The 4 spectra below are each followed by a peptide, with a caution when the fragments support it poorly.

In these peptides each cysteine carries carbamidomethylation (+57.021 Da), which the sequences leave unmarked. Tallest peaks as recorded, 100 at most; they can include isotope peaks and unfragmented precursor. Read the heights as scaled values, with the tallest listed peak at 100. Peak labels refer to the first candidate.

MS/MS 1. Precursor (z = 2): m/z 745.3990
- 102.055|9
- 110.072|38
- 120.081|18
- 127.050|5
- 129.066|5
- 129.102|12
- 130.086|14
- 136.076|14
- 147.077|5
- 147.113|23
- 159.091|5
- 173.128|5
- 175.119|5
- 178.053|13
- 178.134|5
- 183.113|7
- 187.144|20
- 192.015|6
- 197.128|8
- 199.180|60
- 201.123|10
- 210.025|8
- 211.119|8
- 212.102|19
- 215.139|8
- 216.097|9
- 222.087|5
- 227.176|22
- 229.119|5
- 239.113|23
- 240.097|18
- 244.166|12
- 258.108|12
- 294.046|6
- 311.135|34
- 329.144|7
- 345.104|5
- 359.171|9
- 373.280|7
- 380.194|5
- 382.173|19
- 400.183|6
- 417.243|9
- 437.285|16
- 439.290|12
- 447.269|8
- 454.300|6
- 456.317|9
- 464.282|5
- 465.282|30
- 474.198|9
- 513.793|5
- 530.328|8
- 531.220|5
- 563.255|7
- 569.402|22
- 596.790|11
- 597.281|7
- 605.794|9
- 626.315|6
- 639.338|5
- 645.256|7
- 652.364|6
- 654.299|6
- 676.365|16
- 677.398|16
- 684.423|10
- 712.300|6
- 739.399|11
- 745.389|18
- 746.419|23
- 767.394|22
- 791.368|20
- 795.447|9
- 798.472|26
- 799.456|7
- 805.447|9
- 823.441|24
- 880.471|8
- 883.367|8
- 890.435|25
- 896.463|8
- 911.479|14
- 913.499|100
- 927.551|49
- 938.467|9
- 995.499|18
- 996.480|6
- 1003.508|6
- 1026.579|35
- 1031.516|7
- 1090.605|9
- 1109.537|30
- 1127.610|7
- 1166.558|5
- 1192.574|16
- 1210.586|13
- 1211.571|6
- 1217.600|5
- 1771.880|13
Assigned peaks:
y1 +K: 147.113
y9: 927.551
y9 2+: 464.282
y10 +Y: 1090.605
b2 +EQ: 258.108
b3 +A: 329.144
b4 +A: 400.183
b5 +Y: 563.255
y1-H2O: 129.102
y1-NH3: 130.086
y2-NH3: 201.123
b2-H2O: 240.097
b3-H2O: 311.135
b4-H2O: 382.173
a1: 102.055
Imm-Y: 136.076
Peptide: EQAAYPLASLVEAK 90%

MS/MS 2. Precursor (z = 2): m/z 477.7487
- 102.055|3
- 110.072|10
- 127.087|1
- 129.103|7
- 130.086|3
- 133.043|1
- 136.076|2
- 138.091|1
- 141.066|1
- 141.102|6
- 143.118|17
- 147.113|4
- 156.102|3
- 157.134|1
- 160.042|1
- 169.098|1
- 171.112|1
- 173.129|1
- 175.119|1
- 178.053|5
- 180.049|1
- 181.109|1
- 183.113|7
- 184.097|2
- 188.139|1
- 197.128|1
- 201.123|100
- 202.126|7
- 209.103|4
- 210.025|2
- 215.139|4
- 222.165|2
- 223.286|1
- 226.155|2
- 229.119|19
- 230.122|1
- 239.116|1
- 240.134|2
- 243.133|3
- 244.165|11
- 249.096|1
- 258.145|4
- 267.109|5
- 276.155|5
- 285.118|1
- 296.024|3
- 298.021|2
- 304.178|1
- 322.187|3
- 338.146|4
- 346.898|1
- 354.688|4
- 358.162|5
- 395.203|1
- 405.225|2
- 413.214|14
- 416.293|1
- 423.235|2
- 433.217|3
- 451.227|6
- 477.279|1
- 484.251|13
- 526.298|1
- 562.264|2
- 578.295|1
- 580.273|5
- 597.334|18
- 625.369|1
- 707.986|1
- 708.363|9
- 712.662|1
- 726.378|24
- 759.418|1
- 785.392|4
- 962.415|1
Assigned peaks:
y1 +K: 147.113
y2 +E: 276.155
y3 +H: 413.214
y4 +A: 484.251
y5 +L: 597.334
y6 +E: 726.378
b2 +DL: 229.119
b3 +E: 358.162
y1-H2O: 129.103
y1-NH3: 130.086
y2-H2O: 258.145
y3-H2O: 395.203
y6-H2O: 708.363
y6-H2O 2+: 354.688
a2: 201.123
internal AH-CO: 181.109
internal AH: 209.103
internal LE-CO: 215.139
internal HE-CO: 239.116
internal LE: 243.133
internal HE-H2O: 249.096
internal HE: 267.109
internal LAH: 322.187
internal AHE: 338.146
internal ELAH: 451.227
Imm-E: 102.055
Imm-H: 110.072
a2 13C: 202.126
b2 13C: 230.122
Peptide: DLELAHEK 99%

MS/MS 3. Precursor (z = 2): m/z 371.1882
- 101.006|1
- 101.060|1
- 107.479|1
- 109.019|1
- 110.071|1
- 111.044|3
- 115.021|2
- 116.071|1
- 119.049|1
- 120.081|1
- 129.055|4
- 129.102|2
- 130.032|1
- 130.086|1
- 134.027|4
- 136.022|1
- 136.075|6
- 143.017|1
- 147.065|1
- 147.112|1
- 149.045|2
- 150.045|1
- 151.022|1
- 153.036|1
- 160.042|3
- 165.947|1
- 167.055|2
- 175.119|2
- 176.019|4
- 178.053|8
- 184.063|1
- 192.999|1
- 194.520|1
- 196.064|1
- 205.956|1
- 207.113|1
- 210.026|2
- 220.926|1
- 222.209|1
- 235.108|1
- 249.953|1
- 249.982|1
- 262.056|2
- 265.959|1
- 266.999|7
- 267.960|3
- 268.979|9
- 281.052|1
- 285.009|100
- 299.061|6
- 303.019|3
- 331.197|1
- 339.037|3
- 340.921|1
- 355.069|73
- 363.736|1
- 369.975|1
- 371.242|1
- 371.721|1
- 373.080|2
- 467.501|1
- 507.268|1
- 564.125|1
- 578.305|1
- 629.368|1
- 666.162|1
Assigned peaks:
y1 +R: 175.119
y5: 507.268
y6 +A: 578.305
b2 +YA: 235.108
a2: 207.113
Imm-F: 120.081
Imm-Y: 136.075
Peptide: YAAGGFR 60%

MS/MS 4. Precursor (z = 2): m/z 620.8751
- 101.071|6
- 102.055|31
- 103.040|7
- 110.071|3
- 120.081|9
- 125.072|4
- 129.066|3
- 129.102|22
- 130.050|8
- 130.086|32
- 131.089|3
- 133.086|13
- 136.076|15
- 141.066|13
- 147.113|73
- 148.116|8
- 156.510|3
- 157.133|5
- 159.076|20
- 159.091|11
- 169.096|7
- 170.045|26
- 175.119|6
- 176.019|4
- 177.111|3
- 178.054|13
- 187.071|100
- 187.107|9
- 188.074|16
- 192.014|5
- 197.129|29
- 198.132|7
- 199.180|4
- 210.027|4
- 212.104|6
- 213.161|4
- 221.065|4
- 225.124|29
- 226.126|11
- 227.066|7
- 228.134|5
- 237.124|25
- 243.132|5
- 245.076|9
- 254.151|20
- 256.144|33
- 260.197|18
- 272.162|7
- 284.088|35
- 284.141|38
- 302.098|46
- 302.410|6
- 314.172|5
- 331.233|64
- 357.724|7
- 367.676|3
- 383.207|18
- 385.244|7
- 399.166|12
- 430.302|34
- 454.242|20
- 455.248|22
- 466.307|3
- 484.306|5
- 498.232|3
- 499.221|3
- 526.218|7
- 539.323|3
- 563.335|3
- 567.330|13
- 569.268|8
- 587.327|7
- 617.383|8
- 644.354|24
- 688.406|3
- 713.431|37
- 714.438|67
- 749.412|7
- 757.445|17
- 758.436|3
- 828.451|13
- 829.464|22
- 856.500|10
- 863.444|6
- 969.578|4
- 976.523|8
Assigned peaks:
y1 +R: 175.119
y5: 587.327
y6 +G: 644.354
y7 +L: 757.445
y8 +V: 856.500
y9 +L: 969.578
b2 +AS: 159.076
b3 +I: 272.162
b4 +L: 385.244
b5 +V: 484.306
y6-NH3 2+: 314.172
b2-H2O: 141.066
b3-H2O: 254.151
b5-H2O: 466.307
Peptide: ASILVLGPMLAR 90%

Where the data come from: Protein cleavage by trypsin. Instrument = Orbitrap Fusion. Peaks come from MaxQuant's processed lists, in which most multiply charged fragments are given as 1+.